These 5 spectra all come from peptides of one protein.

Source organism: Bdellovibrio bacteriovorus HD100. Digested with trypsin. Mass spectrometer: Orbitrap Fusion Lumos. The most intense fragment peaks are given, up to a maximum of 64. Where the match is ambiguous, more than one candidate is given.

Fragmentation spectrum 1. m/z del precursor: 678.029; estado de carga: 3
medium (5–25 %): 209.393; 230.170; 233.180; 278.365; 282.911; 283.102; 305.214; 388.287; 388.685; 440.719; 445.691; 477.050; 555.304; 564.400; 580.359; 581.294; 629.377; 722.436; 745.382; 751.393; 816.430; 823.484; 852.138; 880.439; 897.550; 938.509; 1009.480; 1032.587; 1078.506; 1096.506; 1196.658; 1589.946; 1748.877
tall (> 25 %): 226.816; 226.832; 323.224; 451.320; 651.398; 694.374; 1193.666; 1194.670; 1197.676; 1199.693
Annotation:
451.320 y1
580.359 y2
651.398 y3
722.436 y4
823.484 y5
581.294 b2
694.374 b3
751.393 b4
880.439 b5
1009.480 b6
1096.506 b7
1078.506 b7-H2O
305.214 cleaved tag
Peptide call: (tmtpro)-M(ox)ELGEESLTAAEK(tmtpro) 99%

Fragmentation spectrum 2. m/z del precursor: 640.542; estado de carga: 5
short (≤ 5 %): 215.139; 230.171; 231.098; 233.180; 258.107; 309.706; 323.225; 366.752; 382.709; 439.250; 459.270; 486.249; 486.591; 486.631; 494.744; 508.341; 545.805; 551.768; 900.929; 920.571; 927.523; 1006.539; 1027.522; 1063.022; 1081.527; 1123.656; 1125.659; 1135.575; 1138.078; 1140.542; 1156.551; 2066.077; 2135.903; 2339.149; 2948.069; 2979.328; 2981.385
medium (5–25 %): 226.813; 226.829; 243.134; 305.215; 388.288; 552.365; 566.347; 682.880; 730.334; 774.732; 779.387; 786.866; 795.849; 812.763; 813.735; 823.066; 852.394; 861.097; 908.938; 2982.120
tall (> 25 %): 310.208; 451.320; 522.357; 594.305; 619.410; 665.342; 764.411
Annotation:
451.320 y1
522.357 y2
619.410 y3
310.208 y3++
366.752 y4++
774.732 y15+++
594.305 b3
665.342 b4
764.411 b5
1006.539 b7
1135.575 b8
779.387 b16+++
823.066 b17+++
215.139 internal IE-CO
231.098 internal ET
243.134 internal IE
305.215 cleaved tag
Peptide call: (tmtpro)-SSDAVIEETENHDDK(tmtpro)GMIPAK(tmtpro) 99%

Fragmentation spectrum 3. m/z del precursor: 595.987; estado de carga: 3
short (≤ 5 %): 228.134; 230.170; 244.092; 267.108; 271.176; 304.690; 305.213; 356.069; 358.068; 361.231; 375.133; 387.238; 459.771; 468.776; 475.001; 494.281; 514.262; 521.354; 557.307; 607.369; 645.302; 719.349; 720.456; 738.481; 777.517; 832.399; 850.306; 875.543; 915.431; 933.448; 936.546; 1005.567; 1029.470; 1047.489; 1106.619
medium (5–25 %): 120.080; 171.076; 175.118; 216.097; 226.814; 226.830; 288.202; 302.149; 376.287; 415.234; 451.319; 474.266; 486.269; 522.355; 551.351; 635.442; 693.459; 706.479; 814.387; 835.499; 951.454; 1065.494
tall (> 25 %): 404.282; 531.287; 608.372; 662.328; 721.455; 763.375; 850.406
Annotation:
175.118 y1
288.202 y2
474.266 y4
531.287 y5
662.328 y6
763.375 y7
850.406 y8
951.454 y9
1065.494 y10
404.282 b1
551.351 b2
608.372 b3
721.455 b4
835.499 b5
936.546 b6
271.176 y2-NH3
514.262 y5-NH3
645.302 y6-NH3
832.399 y8-H2O
933.448 y9-H2O
1047.489 y10-H2O
1005.567 b7-H2O
1106.619 b8-H2O
376.287 a1
693.459 a4
216.097 internal NT
228.134 internal IN
244.092 internal GGE
375.133 internal MGGE
120.080 immonium F
305.213 cleaved tag
Peptide call: (tmtpro)-VFGINTSTMGGELR 99%

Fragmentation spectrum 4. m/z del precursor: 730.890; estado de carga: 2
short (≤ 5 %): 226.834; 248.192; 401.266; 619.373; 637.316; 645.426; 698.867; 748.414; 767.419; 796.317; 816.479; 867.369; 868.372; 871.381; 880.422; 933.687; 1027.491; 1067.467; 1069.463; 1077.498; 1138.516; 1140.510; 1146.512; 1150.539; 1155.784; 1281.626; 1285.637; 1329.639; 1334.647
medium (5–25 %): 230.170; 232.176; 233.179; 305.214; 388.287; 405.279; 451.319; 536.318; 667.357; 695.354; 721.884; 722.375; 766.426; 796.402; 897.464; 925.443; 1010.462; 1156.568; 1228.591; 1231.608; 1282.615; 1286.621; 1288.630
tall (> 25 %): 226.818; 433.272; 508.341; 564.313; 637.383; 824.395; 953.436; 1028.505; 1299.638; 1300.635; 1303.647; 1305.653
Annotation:
451.319 y1
508.341 y2
637.383 y3
766.426 y4
897.464 y5
1028.505 y6
433.272 b1
564.313 b2
695.354 b3
824.395 b4
953.436 b5
1010.462 b6
619.373 y3-H2O
748.414 y4-H2O
405.279 a1
536.318 a2
667.357 a3
796.402 a4
925.443 a5
721.884 p-H2O++
722.375 p-NH3++
305.214 cleaved tag
Peptide call: (tmtpro)-QMMEEGK(tmtpro) 99%

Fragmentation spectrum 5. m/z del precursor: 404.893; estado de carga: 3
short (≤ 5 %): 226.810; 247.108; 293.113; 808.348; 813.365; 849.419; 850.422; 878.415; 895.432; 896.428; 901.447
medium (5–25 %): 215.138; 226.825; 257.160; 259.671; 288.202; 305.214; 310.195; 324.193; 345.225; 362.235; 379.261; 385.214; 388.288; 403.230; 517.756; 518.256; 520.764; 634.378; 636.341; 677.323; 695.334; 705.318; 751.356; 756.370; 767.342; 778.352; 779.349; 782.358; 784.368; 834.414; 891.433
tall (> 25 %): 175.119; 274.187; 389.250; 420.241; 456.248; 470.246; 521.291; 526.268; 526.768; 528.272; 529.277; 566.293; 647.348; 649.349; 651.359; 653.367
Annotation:
175.119 y1
274.187 y2
403.230 y3
566.293 y4
695.334 y5
362.235 b1
259.671 b2++
324.193 b3++
470.246 b5++
257.160 y2-NH3
677.323 y5-H2O
834.414 y6-NH3
305.214 cleaved tag
Peptide call: (tmtpro)-GREYEVR 99%

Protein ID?
Efflux transporter (nolG, Q6MIU0).

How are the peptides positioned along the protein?
MELGEESLTAAEK (417-429), VFGINTSTMGGELR (732-745), GREYEVR (760-766), QMMEEGK (949-955), SSDAVIEETENHDDKGMIPAK (1050-1070).

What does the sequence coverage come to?
The coverage comes to 62 of 1070 residues, or 6%.